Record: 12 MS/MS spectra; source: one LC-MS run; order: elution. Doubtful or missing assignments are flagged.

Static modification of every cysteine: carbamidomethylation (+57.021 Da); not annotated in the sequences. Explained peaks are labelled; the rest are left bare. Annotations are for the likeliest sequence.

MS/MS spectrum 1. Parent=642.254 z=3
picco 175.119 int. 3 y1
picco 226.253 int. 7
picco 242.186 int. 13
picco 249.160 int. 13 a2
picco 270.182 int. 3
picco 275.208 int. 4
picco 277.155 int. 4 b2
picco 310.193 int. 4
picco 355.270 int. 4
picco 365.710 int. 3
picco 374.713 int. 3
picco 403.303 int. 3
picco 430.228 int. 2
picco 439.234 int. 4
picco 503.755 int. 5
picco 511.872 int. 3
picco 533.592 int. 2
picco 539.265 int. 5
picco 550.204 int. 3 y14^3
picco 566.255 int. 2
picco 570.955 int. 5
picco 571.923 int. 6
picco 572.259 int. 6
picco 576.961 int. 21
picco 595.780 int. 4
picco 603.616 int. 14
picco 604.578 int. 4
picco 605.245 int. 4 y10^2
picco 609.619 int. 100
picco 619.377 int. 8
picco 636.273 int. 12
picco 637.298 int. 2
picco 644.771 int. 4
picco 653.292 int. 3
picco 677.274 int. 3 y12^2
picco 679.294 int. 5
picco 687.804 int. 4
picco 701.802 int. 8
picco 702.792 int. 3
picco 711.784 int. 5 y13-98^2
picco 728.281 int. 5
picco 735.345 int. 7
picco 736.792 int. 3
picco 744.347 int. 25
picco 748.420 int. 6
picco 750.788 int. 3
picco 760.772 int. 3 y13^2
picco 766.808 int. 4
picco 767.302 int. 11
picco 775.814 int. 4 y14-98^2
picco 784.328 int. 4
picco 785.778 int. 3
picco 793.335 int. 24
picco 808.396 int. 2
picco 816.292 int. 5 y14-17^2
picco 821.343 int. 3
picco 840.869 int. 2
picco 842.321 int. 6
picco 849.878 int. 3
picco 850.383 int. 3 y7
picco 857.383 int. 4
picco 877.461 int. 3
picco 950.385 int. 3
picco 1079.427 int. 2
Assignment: YLQS(+79.97)GSEDDDDTDTKR
Chance of being right: 85%
Alternative assignments: anything else (prob. 15%)
Intensity explained: 11%
Order taken from the database: Y1-L2, G5-S6, E7-D9, D10-K15

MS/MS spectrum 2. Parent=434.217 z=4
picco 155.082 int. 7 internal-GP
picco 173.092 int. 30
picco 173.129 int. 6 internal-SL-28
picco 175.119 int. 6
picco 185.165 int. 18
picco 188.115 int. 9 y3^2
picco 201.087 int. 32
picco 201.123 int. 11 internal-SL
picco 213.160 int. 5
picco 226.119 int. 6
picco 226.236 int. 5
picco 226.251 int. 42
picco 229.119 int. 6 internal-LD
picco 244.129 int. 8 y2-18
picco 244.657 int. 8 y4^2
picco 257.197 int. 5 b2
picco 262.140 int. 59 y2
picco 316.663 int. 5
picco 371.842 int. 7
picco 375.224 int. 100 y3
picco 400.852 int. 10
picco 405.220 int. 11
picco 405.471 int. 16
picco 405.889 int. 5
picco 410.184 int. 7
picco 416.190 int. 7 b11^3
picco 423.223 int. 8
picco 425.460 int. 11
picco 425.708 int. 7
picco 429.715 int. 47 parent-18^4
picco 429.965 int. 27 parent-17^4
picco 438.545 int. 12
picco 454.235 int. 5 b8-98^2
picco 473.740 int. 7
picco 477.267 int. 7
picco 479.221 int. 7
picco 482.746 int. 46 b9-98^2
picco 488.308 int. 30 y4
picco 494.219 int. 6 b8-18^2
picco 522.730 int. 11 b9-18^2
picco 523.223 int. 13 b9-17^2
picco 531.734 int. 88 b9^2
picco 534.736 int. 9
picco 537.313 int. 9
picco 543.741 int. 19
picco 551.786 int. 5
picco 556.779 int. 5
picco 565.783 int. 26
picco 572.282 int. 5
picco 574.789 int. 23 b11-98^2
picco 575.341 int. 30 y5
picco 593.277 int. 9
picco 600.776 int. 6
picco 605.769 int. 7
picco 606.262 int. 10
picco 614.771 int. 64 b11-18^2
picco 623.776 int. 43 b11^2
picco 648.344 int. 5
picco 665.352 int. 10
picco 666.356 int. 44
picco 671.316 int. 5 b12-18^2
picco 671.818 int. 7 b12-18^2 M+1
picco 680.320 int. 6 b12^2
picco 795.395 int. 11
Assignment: KKSLEHS(+79.97)DGPSILDK
Chance of being right: 50%
Alternative assignments: KKS(+79.97)LEHSDGPSILDK (prob. 45%)

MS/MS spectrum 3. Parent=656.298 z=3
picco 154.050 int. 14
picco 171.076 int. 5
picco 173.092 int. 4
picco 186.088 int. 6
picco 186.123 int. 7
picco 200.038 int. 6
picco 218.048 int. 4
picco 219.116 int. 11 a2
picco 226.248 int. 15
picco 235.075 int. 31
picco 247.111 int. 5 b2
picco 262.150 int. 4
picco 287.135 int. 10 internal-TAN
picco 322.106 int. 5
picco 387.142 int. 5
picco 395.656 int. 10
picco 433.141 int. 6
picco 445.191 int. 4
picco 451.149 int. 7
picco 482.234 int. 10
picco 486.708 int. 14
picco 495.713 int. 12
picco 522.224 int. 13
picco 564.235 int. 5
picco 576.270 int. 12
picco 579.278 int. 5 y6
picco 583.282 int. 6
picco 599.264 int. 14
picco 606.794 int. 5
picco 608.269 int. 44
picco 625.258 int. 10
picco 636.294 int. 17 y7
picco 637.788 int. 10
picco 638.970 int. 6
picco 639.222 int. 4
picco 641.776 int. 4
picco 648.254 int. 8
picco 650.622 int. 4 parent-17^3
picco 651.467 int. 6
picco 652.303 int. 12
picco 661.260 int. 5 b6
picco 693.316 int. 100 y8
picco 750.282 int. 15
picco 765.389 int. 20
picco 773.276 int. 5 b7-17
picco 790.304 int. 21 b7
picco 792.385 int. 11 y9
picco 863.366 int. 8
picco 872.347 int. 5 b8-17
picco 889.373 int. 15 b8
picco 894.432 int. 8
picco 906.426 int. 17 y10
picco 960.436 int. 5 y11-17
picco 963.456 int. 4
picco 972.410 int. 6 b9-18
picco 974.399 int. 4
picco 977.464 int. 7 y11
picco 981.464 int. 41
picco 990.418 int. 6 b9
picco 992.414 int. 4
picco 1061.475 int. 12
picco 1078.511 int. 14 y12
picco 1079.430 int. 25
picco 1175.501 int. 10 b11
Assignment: M(+15.99)VGENNEVTANVGGGSSSNK
Chance of being right: 99%
Intensity explained: 37%
Protein match: Chaperone protein ClpC1, chloroplastic (CLPC1, Q9FI56)
Protein positions: 234-253
Order taken from the database: M1-V2, G3-N6, G15-K20

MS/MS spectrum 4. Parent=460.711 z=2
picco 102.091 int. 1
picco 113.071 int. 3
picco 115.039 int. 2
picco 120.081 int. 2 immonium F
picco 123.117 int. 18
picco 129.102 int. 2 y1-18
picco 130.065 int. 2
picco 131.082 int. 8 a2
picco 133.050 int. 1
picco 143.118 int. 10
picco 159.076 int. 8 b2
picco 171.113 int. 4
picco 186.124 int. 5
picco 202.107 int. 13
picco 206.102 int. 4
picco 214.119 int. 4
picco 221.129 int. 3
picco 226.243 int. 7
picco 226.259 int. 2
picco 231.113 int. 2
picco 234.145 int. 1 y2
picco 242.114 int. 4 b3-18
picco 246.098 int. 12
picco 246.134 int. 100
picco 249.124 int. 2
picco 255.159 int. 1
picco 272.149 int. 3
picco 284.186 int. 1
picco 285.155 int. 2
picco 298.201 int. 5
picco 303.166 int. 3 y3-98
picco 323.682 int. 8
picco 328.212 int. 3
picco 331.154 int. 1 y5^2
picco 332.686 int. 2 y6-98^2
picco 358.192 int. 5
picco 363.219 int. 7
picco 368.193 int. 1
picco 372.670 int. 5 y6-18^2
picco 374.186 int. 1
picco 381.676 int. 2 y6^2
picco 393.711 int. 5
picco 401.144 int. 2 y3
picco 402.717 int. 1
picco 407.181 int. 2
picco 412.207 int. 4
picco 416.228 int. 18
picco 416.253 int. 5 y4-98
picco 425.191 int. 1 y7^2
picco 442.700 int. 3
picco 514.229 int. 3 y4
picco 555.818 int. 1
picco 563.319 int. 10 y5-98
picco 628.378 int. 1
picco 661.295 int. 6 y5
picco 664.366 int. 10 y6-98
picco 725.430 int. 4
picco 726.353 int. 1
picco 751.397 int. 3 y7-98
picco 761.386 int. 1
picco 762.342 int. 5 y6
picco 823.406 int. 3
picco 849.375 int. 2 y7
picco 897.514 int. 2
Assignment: ASTFLS(+79.97)SK
Chance of being right: 90%
Alternative assignments: ASTFLSS(+79.97)K (prob. 10%)
Intensity explained: 24%
Order taken from the database: S7-K8

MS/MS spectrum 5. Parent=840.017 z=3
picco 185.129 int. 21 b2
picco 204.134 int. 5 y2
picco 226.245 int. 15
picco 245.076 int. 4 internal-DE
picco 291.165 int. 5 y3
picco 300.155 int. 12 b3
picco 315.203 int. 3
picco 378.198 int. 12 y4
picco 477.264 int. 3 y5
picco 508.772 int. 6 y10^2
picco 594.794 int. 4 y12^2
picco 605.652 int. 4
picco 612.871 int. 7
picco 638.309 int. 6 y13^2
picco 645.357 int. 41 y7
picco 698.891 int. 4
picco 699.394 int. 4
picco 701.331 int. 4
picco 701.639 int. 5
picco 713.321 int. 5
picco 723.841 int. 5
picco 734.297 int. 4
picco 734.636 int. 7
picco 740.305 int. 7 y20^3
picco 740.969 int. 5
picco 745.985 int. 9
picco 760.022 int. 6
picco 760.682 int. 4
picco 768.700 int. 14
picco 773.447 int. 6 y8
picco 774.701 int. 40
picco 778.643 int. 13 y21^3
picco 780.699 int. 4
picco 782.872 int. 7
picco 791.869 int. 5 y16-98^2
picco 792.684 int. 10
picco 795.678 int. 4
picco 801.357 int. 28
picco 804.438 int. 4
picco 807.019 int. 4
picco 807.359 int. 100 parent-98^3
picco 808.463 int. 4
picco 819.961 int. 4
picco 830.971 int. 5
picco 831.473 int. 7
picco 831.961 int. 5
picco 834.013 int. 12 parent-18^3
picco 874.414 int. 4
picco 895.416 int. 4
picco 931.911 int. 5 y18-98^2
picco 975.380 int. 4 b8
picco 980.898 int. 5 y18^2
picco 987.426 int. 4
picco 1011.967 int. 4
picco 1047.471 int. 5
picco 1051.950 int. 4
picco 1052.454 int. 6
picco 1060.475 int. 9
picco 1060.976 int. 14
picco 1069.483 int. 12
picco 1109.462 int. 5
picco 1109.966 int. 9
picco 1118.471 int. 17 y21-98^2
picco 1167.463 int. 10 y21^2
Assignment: AIDEES(+79.97)LHTS(+79.97)SGDNEKPAVSSGK
Chance of being right: 50%
Alternative assignments: AIDEES(+79.97)LHT(+79.97)SSGDNEKPAVSSGK (prob. 25%); AIDEES(+79.97)LHTSS(+79.97)GDNEKPAVSSGK (prob. 10%); AIDEESLHT(+79.97)S(+79.97)SGDNEKPAVSSGK (prob. 5%)

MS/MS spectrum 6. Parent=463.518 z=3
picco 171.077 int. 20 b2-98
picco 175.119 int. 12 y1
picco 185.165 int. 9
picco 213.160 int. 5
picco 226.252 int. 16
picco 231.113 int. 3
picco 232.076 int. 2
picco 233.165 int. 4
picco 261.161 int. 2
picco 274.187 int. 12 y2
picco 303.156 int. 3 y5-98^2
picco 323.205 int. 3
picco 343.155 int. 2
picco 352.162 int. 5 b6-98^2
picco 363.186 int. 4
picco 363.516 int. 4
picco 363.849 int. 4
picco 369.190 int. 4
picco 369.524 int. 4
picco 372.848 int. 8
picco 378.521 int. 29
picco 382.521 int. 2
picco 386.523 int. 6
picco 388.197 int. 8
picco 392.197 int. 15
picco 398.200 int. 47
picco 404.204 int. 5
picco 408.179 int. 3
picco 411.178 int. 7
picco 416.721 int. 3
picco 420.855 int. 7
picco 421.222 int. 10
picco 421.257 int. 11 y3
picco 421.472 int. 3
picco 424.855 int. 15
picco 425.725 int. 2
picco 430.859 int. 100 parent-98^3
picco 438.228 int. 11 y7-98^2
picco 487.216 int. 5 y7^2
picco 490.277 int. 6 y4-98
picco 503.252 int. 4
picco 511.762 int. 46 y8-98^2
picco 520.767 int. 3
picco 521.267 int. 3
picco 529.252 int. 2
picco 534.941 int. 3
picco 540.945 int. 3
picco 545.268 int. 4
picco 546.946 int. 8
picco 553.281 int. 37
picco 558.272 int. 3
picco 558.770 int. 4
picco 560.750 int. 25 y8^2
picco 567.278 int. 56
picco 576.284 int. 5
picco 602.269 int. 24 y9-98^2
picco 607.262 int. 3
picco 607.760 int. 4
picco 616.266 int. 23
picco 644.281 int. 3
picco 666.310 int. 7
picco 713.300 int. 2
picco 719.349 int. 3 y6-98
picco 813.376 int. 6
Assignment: ST(+79.97)FRNDS(+79.97)FVR
Chance of being right: 95%
Intensity explained: 40%
Order taken from the database: S1-T2, R4-S7

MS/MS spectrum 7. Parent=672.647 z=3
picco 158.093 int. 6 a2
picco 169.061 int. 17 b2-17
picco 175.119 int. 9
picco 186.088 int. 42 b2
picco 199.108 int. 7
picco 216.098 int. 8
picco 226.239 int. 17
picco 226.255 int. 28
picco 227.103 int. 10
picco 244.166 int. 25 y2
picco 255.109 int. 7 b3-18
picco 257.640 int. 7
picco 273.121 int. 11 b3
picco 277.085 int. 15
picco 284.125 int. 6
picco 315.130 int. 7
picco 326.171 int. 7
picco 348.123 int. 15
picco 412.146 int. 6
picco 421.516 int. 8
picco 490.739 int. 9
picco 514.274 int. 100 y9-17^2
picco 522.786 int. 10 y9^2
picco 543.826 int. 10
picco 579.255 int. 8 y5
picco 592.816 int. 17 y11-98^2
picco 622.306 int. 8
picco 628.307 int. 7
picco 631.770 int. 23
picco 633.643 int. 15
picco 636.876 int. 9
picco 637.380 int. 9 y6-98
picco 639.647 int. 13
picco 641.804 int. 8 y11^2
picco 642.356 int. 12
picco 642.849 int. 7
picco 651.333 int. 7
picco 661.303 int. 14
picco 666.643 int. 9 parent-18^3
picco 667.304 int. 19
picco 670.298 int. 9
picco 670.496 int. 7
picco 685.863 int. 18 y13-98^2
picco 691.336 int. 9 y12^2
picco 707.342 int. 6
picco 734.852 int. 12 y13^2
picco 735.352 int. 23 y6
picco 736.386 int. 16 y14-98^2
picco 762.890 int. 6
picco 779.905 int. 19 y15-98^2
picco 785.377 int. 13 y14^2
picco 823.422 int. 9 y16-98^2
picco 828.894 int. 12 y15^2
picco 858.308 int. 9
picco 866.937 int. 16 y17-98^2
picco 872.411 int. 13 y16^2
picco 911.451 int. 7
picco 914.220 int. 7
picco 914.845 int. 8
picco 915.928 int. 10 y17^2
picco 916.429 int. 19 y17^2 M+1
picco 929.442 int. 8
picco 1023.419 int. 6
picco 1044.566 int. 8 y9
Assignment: ANSSSTSVAS(+79.97)PLVRPAS(+79.97)PK
Chance of being right: 99%
Intensity explained: 55%
Order taken from the database: A1-N2, A9-S10, P11-V13, P15-S17, P18-K19

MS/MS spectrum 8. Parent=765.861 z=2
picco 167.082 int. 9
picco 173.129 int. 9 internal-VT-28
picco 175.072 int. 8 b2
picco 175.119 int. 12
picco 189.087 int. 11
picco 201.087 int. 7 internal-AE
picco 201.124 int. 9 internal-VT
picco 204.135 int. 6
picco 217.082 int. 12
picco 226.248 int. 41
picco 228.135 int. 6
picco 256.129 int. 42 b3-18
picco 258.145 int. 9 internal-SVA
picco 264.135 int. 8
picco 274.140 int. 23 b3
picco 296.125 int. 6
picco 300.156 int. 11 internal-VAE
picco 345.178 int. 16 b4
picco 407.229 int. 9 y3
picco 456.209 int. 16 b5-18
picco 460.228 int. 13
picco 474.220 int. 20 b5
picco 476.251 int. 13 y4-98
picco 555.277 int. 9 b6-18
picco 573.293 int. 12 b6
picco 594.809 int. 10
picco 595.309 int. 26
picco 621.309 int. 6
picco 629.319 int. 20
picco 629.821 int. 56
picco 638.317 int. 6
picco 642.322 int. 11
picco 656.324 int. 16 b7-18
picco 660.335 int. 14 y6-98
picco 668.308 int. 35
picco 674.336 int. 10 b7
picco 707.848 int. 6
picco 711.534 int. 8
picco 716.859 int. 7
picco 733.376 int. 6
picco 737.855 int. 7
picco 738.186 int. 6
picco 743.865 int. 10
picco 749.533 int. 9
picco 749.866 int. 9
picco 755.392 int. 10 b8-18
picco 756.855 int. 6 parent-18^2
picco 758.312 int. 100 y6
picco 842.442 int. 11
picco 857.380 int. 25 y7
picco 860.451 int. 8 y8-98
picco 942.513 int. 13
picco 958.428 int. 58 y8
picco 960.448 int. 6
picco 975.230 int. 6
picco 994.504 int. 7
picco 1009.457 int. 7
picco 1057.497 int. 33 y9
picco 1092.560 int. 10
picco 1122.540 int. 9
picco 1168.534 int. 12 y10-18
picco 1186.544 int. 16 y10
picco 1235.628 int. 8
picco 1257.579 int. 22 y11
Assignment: SSVAEVTVPSS(+79.97)PYK
Chance of being right: 95%
Intensity explained: 55%
Order taken from the database: P9-S11, P12-K14

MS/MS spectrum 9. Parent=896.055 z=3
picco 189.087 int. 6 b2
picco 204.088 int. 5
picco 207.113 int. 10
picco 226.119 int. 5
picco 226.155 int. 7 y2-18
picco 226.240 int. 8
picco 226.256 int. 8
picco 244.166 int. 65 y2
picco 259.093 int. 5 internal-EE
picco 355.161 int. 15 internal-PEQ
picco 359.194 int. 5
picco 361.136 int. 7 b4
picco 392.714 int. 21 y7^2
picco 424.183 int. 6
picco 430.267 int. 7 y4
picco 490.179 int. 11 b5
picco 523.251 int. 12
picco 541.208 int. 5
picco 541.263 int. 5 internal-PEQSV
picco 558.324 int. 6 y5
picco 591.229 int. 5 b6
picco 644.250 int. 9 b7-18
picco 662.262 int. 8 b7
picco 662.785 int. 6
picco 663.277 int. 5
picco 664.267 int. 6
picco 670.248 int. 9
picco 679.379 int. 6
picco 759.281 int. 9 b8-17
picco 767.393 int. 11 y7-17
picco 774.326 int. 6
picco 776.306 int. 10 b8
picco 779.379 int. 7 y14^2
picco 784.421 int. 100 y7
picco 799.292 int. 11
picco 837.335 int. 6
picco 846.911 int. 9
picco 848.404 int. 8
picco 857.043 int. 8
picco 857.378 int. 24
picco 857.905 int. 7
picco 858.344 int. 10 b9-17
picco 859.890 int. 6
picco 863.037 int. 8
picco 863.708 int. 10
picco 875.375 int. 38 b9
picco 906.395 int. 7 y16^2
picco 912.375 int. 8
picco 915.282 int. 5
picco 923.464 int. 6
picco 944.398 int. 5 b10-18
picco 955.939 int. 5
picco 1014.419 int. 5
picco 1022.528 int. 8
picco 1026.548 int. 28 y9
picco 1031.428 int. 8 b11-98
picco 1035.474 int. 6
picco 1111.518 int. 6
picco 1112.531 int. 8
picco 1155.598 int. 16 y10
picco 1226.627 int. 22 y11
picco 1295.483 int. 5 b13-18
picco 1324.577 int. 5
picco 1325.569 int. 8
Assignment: TSGDETANVSS(+79.97)PSM(+15.99)AEELPEQSVPK
Chance of being right: 85%
Alternative assignments: TSGDETANVS(+79.97)SPSM(+15.99)AEELPEQSVPK (prob. 10%)
Intensity explained: 63%
Order taken from the database: T1-S2, G3-D4, S10-S11, P12-M14, E17-L18, P19-E20, S22-V23, P24-K25

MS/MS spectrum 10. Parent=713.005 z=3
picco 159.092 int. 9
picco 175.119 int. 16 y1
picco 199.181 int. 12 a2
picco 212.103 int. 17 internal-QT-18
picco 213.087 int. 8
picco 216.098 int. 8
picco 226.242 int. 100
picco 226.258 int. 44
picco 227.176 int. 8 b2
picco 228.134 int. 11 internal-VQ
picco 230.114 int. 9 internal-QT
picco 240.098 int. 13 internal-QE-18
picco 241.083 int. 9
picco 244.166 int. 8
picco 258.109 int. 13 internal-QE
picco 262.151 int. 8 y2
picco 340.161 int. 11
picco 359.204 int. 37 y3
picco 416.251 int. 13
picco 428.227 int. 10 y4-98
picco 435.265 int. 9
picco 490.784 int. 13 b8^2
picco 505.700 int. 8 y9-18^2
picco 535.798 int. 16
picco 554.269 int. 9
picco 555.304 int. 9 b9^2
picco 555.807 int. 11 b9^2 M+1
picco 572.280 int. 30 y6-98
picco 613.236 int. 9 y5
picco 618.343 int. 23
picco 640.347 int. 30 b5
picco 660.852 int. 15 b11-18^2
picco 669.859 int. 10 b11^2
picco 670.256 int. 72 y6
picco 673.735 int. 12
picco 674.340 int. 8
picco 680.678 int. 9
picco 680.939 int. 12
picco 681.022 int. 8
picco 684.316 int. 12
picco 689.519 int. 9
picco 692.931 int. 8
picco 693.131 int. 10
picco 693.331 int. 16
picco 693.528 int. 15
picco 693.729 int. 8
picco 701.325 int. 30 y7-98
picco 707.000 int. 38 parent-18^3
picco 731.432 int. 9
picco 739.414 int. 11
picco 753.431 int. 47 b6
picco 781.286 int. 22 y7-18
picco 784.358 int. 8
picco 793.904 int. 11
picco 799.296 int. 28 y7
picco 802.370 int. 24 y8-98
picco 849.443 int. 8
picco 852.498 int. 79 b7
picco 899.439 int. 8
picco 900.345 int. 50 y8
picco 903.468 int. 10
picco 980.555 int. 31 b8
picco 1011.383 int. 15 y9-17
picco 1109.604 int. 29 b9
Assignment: LLEHFLVQEQTEGSS(+79.97)PSR
Chance of being right: 95%
Intensity explained: 62%
Order taken from the database: E3-F5, S14-S15

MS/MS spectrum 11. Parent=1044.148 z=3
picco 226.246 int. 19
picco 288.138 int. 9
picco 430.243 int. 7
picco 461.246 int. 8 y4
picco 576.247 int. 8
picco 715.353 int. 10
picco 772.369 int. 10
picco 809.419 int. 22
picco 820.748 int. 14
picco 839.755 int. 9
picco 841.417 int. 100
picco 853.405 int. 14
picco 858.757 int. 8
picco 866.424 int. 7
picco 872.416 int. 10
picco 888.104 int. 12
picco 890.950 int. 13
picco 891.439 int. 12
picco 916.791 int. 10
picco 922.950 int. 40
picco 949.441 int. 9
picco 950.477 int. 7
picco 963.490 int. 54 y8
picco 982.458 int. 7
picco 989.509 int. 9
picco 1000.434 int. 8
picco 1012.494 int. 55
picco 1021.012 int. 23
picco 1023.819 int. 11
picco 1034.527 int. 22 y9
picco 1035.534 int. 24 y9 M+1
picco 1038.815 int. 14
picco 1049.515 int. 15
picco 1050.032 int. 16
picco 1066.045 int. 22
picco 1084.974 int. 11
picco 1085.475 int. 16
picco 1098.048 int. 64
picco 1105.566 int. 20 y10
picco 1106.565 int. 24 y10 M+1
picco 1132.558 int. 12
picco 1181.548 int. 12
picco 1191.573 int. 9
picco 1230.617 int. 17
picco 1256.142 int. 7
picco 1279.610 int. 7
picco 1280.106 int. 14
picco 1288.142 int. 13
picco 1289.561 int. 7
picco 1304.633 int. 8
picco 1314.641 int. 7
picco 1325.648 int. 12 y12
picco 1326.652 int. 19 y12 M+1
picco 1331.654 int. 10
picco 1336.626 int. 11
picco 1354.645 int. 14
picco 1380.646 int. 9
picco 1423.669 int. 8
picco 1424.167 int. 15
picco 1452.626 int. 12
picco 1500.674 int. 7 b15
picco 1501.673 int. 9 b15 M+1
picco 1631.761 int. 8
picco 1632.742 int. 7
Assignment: LGPS(+79.97)PGSSHVSTDVVGTM(+15.99)GYAAPEYIQTGR
Chance of being right: 35%
Alternative assignments: LGPSPGSSHVS(+79.97)TDVVGTM(+15.99)GYAAPEYIQTGR (prob. 5%); LGPSPGS(+79.97)SHVSTDVVGTM(+15.99)GYAAPEYIQTGR (prob. 5%); LGPSPGSS(+79.97)HVSTDVVGTM(+15.99)GYAAPEYIQTGR (prob. 5%); anything else (prob. 50%)

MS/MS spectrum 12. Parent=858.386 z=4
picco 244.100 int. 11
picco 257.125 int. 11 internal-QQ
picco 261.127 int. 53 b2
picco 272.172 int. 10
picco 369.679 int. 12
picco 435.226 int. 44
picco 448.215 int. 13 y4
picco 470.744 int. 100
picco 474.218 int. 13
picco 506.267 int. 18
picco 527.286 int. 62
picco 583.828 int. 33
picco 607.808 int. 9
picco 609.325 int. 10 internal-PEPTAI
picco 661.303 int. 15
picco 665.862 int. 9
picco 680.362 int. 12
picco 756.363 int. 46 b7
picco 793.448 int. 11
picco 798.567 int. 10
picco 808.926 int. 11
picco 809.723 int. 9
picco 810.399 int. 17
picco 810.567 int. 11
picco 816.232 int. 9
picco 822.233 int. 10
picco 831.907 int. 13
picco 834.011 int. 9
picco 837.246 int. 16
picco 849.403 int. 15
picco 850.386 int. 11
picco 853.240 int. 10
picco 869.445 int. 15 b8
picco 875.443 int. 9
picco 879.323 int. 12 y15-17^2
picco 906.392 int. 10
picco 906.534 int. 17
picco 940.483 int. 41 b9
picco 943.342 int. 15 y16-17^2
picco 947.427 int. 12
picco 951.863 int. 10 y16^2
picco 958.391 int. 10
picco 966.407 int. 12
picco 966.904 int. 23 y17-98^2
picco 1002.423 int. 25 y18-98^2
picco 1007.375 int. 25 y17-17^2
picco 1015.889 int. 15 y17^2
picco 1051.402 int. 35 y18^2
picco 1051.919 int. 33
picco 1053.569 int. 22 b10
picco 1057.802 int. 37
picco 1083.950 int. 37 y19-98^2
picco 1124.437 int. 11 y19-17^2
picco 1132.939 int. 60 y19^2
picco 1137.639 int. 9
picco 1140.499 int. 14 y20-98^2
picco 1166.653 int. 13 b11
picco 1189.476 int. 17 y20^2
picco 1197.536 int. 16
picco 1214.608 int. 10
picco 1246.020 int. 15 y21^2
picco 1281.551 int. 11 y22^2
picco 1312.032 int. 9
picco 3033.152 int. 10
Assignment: LM(+15.99)PEPTAIALLYAQQQQMTTHDNM(+15.99)GS(+79.97)GSER
Chance of being right: 50%
Alternative assignments: LM(+15.99)PEPTAIALLYAQQQQM(+15.99)TTHDNMGS(+79.97)GSER (prob. 20%); LM(+15.99)PEPTAIALLYAQQQQM(+15.99)TT(+79.97)HDNMGSGSER (prob. 10%); LM(+15.99)PEPTAIALLYAQQQQM(+15.99)T(+79.97)THDNMGSGSER (prob. 10%)

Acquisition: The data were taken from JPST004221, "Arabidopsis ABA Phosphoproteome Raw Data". Material from Arabidopsis thaliana was analysed. Sample conditions: strain: Col-0; genotype: wild type; material: shoot; treatment: abscisic acid (ABA); dose: 50 µM; time: 90 min; extract: phosphopeptide enrichment (HAMMOC). Protein cleavage by trypsin. Fragmentation: HCD; instrument: Q Exactive.